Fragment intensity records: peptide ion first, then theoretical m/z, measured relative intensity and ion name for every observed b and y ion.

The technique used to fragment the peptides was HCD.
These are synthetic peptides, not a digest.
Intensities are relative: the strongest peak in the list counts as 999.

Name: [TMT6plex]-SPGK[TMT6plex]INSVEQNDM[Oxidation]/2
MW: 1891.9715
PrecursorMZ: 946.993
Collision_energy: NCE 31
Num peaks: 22
166.053 70 y1
281.080 80 y2
317.202 380 b1
395.123 90 y3
523.182 60 y4
528.334 80 b6^2+
571.850 160 b7^2+
621.385 250 b8^2+
652.224 30 y5
685.906 460 b9^2+
749.935 430 b10^2+
788.896 70 y12^2+
806.957 340 b11^2+
828.534 80 b4
864.470 999 b12^2+
941.618 90 b5
1055.661 50 b6
1142.693 40 b7
1241.762 70 b8
1370.804 50 b9
1498.863 20 b10
1576.784 20 y12

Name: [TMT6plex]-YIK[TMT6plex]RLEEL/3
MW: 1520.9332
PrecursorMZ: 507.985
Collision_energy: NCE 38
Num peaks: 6
132.102 625 y1
393.234 625 b1
432.291 999 b3^2+
506.318 125 b2
508.819 250 y6^2+
565.361 250 y7^2+

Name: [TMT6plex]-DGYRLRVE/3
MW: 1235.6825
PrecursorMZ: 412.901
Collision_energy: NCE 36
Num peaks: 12
148.060 190 y1
247.129 100 y2
345.197 729 b1
361.195 400 b4^2+
402.219 909 b2
403.230 420 y3
417.737 120 b5^2+
418.243 110 y6^2+
446.754 999 y7^2+
516.314 719 y4
565.282 280 b3
834.467 70 b5

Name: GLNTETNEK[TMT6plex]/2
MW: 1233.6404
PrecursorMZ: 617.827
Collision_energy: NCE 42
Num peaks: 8
171.113 280 b2
285.156 170 b3
376.276 999 y1
505.318 609 y2
619.361 629 y3
720.409 929 y4
849.452 280 y5
950.499 200 y6

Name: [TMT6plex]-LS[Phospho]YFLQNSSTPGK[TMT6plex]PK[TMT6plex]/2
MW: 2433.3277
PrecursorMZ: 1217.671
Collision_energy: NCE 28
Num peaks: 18
343.254 140 b1
376.276 30 y1
473.328 999 y2
510.253 120 b2
673.316 50 b3
820.384 150 b4
830.586 60 y3
887.608 60 y4
933.468 150 b5
981.511 160 b13^2+
984.661 759 y5
1046.548 40 y14^2+
1061.527 110 b6
1085.708 100 y6
1172.740 90 y7
1259.772 70 y8
1373.815 70 y9
1501.874 40 y10

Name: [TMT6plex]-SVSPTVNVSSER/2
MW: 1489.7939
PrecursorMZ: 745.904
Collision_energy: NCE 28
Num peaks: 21
175.119 949 y1
304.162 60 y2
317.202 809 b1
391.194 60 y3
416.271 999 b2
478.226 120 y4
494.757 30 y9^2+
503.303 949 b3
538.273 10 y10^2+
577.294 70 y5
691.337 100 y6
701.403 120 b5
790.405 30 y7
800.472 140 b6
914.514 100 b7
988.506 280 y9
1013.583 100 b8
1075.538 240 y10
1100.615 40 b9
1174.606 90 y11
1316.690 10 b11